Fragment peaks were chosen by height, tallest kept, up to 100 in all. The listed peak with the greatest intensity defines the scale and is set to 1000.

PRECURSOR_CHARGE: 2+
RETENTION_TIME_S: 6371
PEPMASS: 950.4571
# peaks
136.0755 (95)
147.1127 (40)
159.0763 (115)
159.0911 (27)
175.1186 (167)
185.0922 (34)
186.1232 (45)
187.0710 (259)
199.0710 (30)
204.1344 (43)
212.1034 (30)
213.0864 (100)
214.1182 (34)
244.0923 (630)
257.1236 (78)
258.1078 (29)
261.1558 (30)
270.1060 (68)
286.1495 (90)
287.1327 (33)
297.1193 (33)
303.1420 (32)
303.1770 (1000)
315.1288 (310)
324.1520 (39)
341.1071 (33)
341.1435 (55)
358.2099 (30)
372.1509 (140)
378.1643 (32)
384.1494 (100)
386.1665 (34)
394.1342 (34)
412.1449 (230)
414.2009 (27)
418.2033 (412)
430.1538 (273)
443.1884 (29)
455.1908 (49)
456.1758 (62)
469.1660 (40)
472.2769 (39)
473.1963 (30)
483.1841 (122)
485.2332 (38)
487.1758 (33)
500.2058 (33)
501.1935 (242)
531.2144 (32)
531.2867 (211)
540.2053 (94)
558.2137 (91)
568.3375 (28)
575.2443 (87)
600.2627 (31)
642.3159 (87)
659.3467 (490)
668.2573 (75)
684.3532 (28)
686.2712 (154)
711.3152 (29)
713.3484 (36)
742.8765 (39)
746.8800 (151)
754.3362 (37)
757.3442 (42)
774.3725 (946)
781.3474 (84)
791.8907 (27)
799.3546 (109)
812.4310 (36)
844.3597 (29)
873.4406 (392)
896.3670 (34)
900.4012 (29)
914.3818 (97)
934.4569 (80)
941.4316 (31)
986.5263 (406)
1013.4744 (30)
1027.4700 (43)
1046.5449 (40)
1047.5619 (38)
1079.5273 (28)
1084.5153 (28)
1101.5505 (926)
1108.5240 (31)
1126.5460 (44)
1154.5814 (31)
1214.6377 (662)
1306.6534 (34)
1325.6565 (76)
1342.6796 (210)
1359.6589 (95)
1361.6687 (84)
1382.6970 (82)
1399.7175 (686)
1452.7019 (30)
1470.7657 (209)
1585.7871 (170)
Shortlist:
1. DAGADAGQLDLVDQIDQR - confident, 99%
Mods: none
Calculated monoisotopic mass: 1898.8970 Da
Mass error: +1.4 ppm
Protein match: Zinc finger and BTB domain-containing protein 7A (ZBTB7A, O95365)
Protein positions: 135-152
Species: Homo sapiens
Annotation:
175.1186,y1
303.1770,y2
418.2033,y3
531.2867,y4
659.3467,y5
774.3725,y6
873.4406,y7
986.5263,y8
1101.5505,y9
1214.6377,y10
1399.7175,y12
1585.7871,y14
187.0710,b2
244.0923,b3
315.1288,b4
430.1538,b5
501.1935,b6
558.2137,b7
686.2712,b8
799.3546,b9
914.3818,b10
1027.4700,b11
1126.5460,b12
286.1495,y2-NH3
642.3159,y5-NH3
757.3442,y6-NH3
1084.5153,y9-NH3
1325.6565,y11-NH3
1382.6970,y12-NH3
297.1193,b4-H2O
412.1449,b5-H2O
483.1841,b6-H2O
540.2053,b7-H2O
668.2573,b8-H2O
781.3474,b9-H2O
896.3670,b10-H2O
1108.5240,b12-H2O
159.0763,a2
287.1327,a4
473.1963,a6
257.1236,int(AGQ)
258.1078,int(ADA)
372.1509,int(DAGQ)
414.2009,int(GQLD)
485.2332,int(QIDQ)

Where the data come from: Sampled organism(s): Homo sapiens. Sample details: strain: K562; treatment: none (nuclear proteome); extract: nuclear extract, FASP digest; method: label-free, SAX fractionation; fraction: SAX pH 3. Precursors were fragmented using HCD.